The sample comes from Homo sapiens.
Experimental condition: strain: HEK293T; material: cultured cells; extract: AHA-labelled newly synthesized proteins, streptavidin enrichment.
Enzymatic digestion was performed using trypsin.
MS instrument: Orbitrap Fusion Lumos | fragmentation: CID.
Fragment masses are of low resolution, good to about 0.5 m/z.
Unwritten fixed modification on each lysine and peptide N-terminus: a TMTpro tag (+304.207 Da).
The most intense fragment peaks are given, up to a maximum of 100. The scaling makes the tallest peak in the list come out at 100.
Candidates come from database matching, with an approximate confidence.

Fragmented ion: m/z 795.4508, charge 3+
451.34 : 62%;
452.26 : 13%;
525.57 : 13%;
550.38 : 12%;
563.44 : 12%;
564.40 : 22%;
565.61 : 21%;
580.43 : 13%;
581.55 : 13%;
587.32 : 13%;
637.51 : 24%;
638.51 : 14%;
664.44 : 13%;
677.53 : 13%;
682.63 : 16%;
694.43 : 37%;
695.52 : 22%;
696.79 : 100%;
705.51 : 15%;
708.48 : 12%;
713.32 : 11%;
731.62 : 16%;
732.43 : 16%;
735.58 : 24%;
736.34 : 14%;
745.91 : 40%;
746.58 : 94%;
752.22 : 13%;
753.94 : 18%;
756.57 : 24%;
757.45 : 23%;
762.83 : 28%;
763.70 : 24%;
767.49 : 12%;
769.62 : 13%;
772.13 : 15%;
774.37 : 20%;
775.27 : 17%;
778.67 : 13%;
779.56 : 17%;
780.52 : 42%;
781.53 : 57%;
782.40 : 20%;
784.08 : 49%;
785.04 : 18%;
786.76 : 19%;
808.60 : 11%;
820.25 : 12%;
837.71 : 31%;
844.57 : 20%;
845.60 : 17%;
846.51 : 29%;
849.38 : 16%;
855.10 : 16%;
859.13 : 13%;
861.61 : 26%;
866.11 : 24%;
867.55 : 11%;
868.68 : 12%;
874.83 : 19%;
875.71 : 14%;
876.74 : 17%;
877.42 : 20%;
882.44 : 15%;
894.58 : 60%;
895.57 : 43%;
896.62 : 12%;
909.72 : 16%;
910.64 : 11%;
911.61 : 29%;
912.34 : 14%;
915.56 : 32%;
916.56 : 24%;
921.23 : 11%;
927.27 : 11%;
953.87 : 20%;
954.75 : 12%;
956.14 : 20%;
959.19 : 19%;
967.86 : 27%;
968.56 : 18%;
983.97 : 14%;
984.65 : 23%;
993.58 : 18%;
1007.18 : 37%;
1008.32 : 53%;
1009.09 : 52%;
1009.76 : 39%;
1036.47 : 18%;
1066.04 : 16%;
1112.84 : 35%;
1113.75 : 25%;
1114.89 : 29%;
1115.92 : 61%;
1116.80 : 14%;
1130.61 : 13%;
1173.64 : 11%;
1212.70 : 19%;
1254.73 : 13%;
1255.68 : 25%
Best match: EEPAIAPIEHVLSGWK
Chance of being right: 99%
PTMs: only the fixed ones; Monoisotopic mass: 2383.3397 Da; Mass error: -3.8 ppm; Matched intensity: 28%; Backbone bonds with an ion: 10 of 15; Source protein: U3 small nucleolar RNA-associated protein 14 homolog A (UTP14A, Q9BVJ6); Location: 164-179; Precursor neutral mass: 2383.331 Da; Order not fixed by the main ion series: E1-E2, P3-I5, P7-E9
Peak assignments:
451.34: y1
637.51: y2
694.43: y3
781.53: y4
894.58: y5
993.58: y6
1130.61: y7
735.58: y10^2+
911.61: y14^2+
844.57: b5
915.56: b6
1254.73: b9
696.79: b10^2+
745.91: b11^2+
563.44: b8^2+ or b2
452.26: y1 isotope
695.52: y3 isotope
782.40: y4 isotope
895.57: y5 isotope
916.56: b6 isotope